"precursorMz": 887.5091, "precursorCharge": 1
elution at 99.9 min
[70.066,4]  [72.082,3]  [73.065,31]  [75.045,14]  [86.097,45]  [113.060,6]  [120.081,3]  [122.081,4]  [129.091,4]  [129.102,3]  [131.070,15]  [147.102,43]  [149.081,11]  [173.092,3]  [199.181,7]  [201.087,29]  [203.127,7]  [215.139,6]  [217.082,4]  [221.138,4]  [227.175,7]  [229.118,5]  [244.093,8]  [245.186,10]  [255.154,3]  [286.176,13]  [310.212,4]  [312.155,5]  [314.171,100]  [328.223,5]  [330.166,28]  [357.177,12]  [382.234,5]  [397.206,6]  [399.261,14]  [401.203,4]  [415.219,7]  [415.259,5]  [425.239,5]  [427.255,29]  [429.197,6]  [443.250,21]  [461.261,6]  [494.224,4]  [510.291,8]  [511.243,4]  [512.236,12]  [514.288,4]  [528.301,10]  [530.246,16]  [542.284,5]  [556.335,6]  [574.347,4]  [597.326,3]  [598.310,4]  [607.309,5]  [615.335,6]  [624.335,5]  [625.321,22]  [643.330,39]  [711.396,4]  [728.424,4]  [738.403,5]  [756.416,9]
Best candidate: AEIITDLL
Reliability: 65%
Also possible: AELTDLLI - 20%; LEALDTIL - 10%
Fragment matches (best match): 245.186 is y2, 461.261 is y4, 574.347 is y5, 201.087 is b2, 314.171 is b3, 427.255 is b4, 528.301 is b5, 643.330 is b6, 756.416 is b7, 227.175 is y2-H2O, 443.250 is y4-H2O, 556.335 is y5-H2O, 510.291 is b5-H2O, 625.321 is b6-H2O, 738.403 is b7-H2O, 173.092 is a2, 286.176 is a3, 399.261 is a4, 615.335 is a6, 215.139 is int. IT, 217.082 is int. TD, 229.118 is int. DL, 310.212 is int. IIT-H2O, 312.155 is int. ITD-H2O, 328.223 is int. IIT, 330.166 is int. ITD, 86.097 is L/I immonium

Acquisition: Organism: Homo sapiens. HLA class I peptides immunopurified from 1x10^9 cells with W6/32 antibody, eluted with 1% TFA, 5 kDa filtered; Reprosil C18-Aqua capillary column, 180 min 7-40% acetonitrile gradient, Q Exactive Plus data-dependent MS/MS. Sample conditions: strain: HMy2.C1R transfected with HLA-B*40:02; material: B lymphoblastoid cells; extract: HLA class I-bound peptides (W6/32 immunoaffinity, acid elution). Keep in mind that nobody digested this sample with a protease before measuring it. Note that fragmentation was by HCD.